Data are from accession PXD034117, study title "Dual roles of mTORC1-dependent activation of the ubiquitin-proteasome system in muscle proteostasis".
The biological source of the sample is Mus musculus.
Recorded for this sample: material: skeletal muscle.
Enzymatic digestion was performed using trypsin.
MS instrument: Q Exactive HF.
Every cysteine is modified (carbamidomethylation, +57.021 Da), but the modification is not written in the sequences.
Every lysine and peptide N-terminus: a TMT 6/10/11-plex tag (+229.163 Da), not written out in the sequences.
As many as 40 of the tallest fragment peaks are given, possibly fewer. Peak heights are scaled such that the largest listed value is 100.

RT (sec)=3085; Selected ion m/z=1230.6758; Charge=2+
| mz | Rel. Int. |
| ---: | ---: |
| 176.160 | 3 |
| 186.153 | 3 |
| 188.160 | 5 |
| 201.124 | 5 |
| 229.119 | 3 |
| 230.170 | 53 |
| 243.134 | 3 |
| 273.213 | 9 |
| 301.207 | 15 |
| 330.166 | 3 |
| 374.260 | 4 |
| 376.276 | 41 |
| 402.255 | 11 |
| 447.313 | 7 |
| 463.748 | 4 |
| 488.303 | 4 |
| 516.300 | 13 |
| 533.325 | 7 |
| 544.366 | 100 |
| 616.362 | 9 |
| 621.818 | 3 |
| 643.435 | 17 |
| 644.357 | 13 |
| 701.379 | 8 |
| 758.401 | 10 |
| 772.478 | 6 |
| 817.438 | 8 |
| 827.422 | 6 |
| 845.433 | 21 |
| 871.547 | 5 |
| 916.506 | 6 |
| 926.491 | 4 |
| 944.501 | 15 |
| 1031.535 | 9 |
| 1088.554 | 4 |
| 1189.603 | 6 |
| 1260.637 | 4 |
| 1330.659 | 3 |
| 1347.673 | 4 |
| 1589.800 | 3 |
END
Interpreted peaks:
m/z 544.366: y3
m/z 230.170: tag ion
m/z 376.276: y1
m/z 845.433: b7
m/z 643.435: y4
m/z 301.207: b1
m/z 944.501: b8
m/z 644.357: b4
m/z 516.300: b3
m/z 402.255: b2
m/z 758.401: b6
m/z 616.362: a4
m/z 1031.535: b9
m/z 273.213: a1
m/z 701.379: b5
m/z 817.438: a7
m/z 447.313: y2
m/z 916.506: a8
m/z 772.478: y5
m/z 827.422: b7-H2O
m/z 1189.603: b11
m/z 871.547: y6
m/z 201.124: int SL
m/z 1347.673: b13
m/z 1260.637: b12
m/z 1088.554: b10
m/z 926.491: b8-H2O
m/z 488.303: a3
m/z 374.260: a2
m/z 229.119: int EV
m/z 1589.800: b15
m/z 330.166: int SLE
m/z 243.134: int LE
Potential peptides:
* ATNQGGSVSGTASLEVEVPAK, probability 99%
Elemental formula: C99[13C]8H180N26[15N]2O37; Monoisotopic mass: 2459.3273 Da; Share of listed intensity explained: 94%; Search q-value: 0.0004; Taxon: Mus musculus; Neutral mass: 2459.337 Da; Order taken from the database: L14-E15